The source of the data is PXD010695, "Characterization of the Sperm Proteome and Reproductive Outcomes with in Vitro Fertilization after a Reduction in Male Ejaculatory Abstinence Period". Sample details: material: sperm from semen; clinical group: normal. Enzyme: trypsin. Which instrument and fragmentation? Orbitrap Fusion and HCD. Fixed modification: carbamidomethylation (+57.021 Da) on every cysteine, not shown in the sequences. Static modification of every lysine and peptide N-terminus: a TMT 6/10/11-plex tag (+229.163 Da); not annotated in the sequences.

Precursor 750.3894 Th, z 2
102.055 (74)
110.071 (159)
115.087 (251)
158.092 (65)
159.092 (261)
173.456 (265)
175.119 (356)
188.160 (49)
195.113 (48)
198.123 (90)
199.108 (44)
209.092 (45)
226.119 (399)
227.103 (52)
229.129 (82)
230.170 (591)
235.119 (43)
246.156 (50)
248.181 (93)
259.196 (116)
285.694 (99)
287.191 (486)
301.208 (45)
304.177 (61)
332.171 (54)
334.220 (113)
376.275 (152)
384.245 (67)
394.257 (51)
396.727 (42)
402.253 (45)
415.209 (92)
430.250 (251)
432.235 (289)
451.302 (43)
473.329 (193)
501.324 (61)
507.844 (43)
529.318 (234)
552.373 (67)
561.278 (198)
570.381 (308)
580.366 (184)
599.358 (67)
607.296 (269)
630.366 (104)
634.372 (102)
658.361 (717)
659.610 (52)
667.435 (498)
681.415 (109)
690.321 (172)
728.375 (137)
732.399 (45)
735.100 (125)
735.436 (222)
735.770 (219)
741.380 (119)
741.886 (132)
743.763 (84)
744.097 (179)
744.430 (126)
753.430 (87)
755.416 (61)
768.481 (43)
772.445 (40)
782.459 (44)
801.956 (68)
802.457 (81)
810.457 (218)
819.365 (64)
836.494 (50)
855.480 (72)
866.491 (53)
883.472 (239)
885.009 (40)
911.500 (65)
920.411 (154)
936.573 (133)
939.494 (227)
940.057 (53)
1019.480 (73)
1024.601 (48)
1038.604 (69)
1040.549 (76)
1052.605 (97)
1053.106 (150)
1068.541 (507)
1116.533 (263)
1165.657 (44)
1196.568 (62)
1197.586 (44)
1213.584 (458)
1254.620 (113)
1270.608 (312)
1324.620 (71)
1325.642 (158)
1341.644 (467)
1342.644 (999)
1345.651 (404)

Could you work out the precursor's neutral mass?
Using (m/z − 1.00728) × 2, the mass is 1498.764 Da.

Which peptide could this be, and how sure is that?
GPPVTEEEWAR (99%)

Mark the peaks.
imm(E)	102.055
y1-NH3	158.092
imm(W)	159.092
y1	175.119
y2-NH3	229.129
whole tag	230.170
y2	246.156
a1	259.196
b1	287.191
b2	384.245
y3-NH3	415.209
y3	432.235
a4	552.373
y4	561.278
b4	580.366
y10++	607.296
b5	681.415
y5	690.321
parent-H2O++	741.380
parent-H2O++ M+1	741.886
a6	782.459
b6	810.457
y6	819.365
a7	911.500
y7	920.411
b7	939.494
y8	1019.480
a8	1040.549
b8	1068.541
y9	1116.533
y10-NH3	1196.568
y10	1213.584
b9	1254.620